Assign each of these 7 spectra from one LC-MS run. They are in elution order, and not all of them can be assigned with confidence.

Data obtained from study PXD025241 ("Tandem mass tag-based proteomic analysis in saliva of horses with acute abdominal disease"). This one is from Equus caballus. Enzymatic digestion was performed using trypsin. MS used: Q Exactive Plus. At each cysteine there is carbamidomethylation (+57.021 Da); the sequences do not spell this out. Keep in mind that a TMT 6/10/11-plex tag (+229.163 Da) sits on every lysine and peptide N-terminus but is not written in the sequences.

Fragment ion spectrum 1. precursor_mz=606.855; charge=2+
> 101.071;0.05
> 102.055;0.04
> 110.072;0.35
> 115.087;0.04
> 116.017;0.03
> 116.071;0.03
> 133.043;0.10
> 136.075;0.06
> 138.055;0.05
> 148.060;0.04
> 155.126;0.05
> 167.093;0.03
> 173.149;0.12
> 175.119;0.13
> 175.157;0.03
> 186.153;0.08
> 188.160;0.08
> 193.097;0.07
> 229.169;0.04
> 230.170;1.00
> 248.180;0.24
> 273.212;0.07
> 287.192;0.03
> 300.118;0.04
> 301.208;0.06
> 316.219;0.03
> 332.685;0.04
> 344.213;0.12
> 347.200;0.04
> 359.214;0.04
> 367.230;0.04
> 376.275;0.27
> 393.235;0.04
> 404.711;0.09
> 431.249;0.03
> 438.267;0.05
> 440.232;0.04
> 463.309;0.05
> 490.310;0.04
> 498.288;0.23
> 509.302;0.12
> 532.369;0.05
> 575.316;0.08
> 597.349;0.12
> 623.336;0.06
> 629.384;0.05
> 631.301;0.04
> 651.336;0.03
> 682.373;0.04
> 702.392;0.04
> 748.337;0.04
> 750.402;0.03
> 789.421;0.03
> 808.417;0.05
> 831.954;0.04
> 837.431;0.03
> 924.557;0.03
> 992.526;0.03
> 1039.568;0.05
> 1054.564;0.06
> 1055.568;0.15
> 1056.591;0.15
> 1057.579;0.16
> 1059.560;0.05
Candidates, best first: {"SNGYVSK": "50%", "other": "50%"}
Assignments: 136.075 imm Y; 230.170 cleaved tag; 376.275 y1; 431.249 b2; 463.309 y2; 623.336 a4; 651.336 b4; 750.402 b5; 837.431 b6

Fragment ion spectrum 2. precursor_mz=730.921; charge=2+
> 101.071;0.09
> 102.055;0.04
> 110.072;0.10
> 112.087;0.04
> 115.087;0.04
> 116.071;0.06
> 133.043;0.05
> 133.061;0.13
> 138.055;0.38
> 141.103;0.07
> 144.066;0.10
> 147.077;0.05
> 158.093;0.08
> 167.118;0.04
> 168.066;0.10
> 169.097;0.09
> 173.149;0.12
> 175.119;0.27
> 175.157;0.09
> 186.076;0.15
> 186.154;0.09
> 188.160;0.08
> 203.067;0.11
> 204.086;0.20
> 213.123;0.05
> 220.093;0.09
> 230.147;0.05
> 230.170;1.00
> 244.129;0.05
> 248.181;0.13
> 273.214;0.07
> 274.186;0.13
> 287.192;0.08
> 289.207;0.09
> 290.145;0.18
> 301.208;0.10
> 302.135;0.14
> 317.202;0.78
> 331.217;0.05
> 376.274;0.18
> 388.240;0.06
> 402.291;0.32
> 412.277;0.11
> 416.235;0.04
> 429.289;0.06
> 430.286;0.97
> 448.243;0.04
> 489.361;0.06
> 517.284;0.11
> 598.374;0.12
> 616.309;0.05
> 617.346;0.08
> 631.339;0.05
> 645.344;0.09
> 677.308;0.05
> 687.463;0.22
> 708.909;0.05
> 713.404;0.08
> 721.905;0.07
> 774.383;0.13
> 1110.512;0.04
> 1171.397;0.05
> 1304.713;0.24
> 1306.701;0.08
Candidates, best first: {"GTEQEPTLK": "90%"}
Assignments: 101.071 imm Q; 102.055 imm E; 230.170 cleaved tag; 287.192 b1; 376.274 y1; 388.240 b2; 489.361 y2; 517.284 b3; 617.346 a4; 645.344 b4; 687.463 y4; 774.383 b5

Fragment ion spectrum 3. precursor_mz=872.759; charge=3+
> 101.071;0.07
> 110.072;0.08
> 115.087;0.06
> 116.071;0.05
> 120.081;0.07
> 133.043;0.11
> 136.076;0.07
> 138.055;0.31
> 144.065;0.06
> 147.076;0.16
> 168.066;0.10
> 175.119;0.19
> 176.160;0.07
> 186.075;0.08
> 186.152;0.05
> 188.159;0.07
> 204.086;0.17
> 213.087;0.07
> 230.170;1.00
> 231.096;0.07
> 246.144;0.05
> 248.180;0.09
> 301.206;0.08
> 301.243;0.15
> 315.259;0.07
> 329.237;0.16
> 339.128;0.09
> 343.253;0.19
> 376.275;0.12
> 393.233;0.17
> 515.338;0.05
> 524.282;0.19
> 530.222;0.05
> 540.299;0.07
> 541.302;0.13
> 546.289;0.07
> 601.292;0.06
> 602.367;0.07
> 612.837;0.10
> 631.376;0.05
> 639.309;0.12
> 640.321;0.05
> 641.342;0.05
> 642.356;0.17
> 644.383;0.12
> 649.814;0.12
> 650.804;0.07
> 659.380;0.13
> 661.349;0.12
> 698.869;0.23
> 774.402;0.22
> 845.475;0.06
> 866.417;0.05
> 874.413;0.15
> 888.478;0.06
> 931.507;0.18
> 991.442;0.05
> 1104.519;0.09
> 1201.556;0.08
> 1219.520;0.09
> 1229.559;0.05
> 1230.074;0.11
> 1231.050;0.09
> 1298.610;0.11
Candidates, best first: {"VCGLCGNNN[Deamidated]GDLKDDFTTR isolated at M+1": "75%", "VCGLCGN[Deamidated]NNGDLKDDFTTR isolated at M+1": "15%"}
Assignments (first sequence): 120.081 imm F; 133.043 imm C(cam); 175.119 y1; 230.170 cleaved tag; 301.243 a1; 329.237 b1; 524.282 y4; 546.289 b3; 612.837 y8 2+; 631.376 a4; 639.309 y5; 659.380 b4; 661.349 y9-H2O 2+; 698.869 y10 2+; 866.417 precursor-H2O 3+; 1104.519 b8; 1219.520 b9

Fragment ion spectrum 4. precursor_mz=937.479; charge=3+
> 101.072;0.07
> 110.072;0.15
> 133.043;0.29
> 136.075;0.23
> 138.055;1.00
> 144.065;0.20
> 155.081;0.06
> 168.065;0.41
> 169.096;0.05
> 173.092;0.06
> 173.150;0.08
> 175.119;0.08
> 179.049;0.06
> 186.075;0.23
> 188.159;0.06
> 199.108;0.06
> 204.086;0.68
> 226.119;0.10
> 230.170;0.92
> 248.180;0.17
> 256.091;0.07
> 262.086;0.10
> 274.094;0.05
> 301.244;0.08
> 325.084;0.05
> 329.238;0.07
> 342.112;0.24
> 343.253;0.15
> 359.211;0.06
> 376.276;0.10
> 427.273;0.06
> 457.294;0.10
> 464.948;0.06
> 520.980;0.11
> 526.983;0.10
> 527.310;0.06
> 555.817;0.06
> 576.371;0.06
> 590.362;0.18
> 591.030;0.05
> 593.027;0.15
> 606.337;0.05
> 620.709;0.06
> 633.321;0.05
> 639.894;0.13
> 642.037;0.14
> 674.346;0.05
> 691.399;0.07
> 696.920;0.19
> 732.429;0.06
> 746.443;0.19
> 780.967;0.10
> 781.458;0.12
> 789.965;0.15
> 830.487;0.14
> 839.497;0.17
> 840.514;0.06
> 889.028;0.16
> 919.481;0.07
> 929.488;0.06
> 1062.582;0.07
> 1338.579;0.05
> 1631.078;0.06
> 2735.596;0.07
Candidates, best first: {"LSGKPTHVNVSVVM[Oxidation]AEADGTCY isolated at M+1": "90%"}
Assignments: 110.072 imm H; 133.043 imm C(cam); 136.075 imm Y; 230.170 cleaved tag; 342.112 y2; 343.253 b1; 590.362 b7 2+; 639.894 b8 2+; 696.920 b9 2+; 746.443 b10 2+; 780.967 b11-H2O 2+; 781.458 b11-NH3 2+; 789.965 b11 2+; 830.487 b12-H2O 2+; 839.497 b12 2+; 889.028 b13 2+; 1062.582 b16 2+

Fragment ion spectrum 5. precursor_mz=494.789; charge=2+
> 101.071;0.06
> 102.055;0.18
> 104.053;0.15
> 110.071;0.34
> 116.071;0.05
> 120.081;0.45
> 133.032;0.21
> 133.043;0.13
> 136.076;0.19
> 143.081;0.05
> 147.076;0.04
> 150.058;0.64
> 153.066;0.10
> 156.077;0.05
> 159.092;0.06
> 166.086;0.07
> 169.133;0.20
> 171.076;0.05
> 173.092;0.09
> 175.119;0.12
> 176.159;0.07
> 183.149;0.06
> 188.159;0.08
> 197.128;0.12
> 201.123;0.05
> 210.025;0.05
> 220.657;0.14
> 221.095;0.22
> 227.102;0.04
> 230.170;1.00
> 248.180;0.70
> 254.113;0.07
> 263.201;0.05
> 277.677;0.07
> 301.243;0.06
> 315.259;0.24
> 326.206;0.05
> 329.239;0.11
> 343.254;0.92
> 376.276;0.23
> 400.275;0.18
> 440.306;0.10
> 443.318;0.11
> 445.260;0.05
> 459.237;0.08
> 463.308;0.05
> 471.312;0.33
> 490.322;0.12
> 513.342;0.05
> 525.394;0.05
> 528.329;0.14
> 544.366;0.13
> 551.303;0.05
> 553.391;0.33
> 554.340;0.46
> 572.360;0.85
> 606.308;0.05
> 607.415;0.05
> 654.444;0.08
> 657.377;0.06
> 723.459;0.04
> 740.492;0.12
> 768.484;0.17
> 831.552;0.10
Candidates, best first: {"LGATPVAM": "98%"}
Assignments: 104.053 imm M; 150.058 y1; 221.095 y2; 230.170 cleaved tag; 315.259 a1; 343.254 b1; 400.275 b2; 443.318 a3; 471.312 b3; 544.366 a4; 572.360 b4; 768.484 b6

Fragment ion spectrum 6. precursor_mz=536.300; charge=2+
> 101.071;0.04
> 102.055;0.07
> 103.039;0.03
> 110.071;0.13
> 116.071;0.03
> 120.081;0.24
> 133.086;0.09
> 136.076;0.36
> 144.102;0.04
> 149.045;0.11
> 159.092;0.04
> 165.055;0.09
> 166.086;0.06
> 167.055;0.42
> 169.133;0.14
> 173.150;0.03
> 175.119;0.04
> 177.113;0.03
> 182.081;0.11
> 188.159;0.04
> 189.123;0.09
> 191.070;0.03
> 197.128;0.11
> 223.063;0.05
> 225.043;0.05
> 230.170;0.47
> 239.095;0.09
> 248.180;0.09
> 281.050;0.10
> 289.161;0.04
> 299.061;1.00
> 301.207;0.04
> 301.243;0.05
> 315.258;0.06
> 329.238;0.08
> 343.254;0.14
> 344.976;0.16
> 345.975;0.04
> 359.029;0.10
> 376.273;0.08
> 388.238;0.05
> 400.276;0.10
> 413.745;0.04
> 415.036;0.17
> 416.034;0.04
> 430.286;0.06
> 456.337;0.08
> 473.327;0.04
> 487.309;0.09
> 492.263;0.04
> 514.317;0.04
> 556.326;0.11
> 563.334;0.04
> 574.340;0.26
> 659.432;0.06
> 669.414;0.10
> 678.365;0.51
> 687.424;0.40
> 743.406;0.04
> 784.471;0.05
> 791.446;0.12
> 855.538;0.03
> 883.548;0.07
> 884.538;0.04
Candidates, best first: {"VAYDLVY": "95%"}
Assignments: 136.076 imm Y; 182.081 y1; 230.170 cleaved tag; 301.243 a1; 329.238 b1; 400.276 b2; 563.334 b3; 678.365 b4; 791.446 b5

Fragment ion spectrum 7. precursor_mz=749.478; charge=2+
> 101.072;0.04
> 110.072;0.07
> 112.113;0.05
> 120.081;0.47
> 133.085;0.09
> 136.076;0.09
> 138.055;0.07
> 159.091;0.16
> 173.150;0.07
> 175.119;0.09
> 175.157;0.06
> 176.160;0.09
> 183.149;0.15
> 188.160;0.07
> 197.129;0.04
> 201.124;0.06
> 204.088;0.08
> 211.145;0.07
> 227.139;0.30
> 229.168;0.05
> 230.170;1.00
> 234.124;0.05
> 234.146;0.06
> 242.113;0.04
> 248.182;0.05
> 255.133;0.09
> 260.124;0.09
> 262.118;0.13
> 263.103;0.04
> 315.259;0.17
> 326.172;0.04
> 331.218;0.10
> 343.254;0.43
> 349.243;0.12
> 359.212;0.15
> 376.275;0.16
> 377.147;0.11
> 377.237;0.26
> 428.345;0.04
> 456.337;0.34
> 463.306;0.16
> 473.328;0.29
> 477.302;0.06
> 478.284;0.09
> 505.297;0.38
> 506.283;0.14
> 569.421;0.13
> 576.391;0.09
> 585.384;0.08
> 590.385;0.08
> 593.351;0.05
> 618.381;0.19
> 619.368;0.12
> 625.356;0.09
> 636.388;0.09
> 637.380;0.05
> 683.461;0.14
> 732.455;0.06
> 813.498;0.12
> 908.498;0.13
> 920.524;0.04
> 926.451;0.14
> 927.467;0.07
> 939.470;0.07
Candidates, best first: {"LLELDPLPK isolated at M+2": "90%"}
Assignments: 230.170 cleaved tag; 315.259 a1; 326.172 internal LDP; 343.254 b1; 376.275 y1; 428.345 a2; 456.337 b2; 473.328 y2; 585.384 b3; 683.461 y4; 813.498 b5